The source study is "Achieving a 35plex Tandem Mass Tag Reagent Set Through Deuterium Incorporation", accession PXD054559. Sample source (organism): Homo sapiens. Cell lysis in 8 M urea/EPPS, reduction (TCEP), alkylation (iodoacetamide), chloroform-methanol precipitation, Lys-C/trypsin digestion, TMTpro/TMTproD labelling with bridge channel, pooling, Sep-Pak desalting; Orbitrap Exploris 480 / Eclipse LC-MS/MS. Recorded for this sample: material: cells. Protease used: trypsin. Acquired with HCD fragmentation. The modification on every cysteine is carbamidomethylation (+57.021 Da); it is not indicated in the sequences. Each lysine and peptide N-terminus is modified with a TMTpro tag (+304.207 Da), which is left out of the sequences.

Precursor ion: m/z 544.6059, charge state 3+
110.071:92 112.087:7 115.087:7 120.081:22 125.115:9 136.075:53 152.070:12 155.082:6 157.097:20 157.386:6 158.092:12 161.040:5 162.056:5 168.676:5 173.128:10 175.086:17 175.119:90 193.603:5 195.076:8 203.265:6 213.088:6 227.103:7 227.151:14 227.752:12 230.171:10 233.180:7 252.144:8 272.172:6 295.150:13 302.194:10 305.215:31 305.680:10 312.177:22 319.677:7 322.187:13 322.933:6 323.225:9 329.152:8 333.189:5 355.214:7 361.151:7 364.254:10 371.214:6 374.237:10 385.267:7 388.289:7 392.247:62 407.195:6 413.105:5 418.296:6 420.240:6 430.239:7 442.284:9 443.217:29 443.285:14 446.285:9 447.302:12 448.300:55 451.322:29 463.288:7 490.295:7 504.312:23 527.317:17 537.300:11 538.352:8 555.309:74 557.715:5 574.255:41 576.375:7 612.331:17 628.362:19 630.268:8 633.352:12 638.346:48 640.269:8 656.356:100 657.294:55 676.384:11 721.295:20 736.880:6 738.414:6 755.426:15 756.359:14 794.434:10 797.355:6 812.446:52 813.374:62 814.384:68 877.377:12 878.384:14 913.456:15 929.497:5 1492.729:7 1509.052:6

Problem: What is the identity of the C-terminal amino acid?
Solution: It is arginine (R).

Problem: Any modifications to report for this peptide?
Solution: Yes. To report: oxidation on M7.

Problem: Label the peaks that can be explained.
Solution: 175.12 -> y1 +R, 312.18 -> y2 +H, 443.22 -> y3 +M, 574.26 -> y4 +M, 721.30 -> y5 +M[+15.9949], 361.15 -> y5^2, 877.38 -> y7 +GV, 392.25 -> b1 +S, 555.31 -> b2 +Y, 656.36 -> b3 +T, 755.43 -> b4 +V, 812.45 -> b5 +G, 158.09 -> y1-NH3, 295.15 -> y2-NH3, 657.29 -> y5-CH4SO, 329.15 -> y5-CH4SO^2, 756.36 -> y6-CH4SO, 537.30 -> b2-H2O, 638.35 -> b3-H2O, 794.43 -> b5-H2O, 364.25 -> a1, 527.32 -> a2, 628.36 -> a3, 157.10 -> internal-VG, 110.07 -> imm(H), 112.09 -> imm(R-NH3), 136.08 -> imm(Y), 305.22 -> whole tag

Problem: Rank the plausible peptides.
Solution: SYTVGVM[+15.9949]MMHR [95%]